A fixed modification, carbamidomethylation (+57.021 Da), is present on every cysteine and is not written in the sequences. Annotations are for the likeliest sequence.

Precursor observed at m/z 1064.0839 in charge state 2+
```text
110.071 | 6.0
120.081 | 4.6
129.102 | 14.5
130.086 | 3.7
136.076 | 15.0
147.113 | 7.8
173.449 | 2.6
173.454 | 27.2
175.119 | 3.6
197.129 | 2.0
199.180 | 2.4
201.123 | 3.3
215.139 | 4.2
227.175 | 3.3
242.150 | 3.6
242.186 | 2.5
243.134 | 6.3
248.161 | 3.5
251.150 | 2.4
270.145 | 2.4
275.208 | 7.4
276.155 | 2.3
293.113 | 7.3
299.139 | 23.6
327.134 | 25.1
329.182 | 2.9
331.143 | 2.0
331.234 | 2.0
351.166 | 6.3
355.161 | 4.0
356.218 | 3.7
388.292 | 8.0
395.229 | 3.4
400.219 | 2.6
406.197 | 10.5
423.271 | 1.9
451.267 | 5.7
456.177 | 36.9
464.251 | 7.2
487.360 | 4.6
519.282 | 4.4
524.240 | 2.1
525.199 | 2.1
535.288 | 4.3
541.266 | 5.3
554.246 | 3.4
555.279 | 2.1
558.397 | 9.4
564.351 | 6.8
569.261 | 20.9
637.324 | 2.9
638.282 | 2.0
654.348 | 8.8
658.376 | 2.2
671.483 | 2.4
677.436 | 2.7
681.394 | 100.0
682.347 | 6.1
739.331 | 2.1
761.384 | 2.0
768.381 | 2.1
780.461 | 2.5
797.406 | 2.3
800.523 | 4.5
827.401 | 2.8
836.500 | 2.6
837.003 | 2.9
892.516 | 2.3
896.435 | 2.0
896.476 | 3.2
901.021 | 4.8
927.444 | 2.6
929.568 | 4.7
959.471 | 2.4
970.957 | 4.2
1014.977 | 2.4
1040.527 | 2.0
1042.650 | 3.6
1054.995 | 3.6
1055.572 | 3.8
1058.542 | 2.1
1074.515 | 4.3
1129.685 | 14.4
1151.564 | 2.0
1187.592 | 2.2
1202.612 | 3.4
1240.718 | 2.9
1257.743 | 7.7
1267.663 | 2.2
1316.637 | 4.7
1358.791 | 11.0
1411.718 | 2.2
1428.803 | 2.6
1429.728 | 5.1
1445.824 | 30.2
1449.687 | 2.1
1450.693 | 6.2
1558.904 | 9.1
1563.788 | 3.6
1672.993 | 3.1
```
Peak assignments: 147.113 is y1 | 275.208 is y2 | 388.292 is y3 | 487.360 is y4 | 558.397 is y5 | 671.483 is y6 | 800.523 is y7 | 929.568 is y8 | 1042.650 is y9 | 1129.685 is y10 | 1257.743 is y11 | 1358.791 is y12 | 1445.824 is y13 | 1558.904 is y14 | 836.500 is y15++ | 901.021 is y16++ | 327.134 is b2 | 456.177 is b3 | 569.261 is b4 | 682.347 is b5 | 129.102 is y1-H2O | 130.086 is y1-NH3 | 1240.718 is y11-NH3 | 1428.803 is y13-NH3 | 299.139 is a2 | 541.266 is a4 | 654.348 is a5 | 1055.572 is p-NH3++ | 199.180 is LL-CO internal | 201.123 is LS internal | 215.139 is EL-CO internal | 227.175 is LL internal | 242.186 is LK internal | 243.134 is EL internal | 293.113 is YE internal | 329.182 is QSL internal | 356.218 is ELL internal | 406.197 is YEL internal | 519.282 is YELL internal | 136.076 is imm Y | 837.003 is y15++ 13C
Sequence: YYELLSTQSLEEIAVLKK [0.99]
Modifications: none | Calculated monoisotopic mass: 2126.1511 Da | Bonds covered: 16 of 17 | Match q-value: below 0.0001 | Species: Sulfurospirillum multivorans | Observed mass: 2126.153 Da | Order taken from the database: none

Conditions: Species listed for the study: Sulfurospirillum multivorans and Sulfurospirillum cavolei NBRC 109482. Sample details: material: cells; extract: crude extract, short SDS gel cleanup. For digestion, trypsin was used. Acquisition details: instrument Orbitrap Fusion, fragmentation HCD.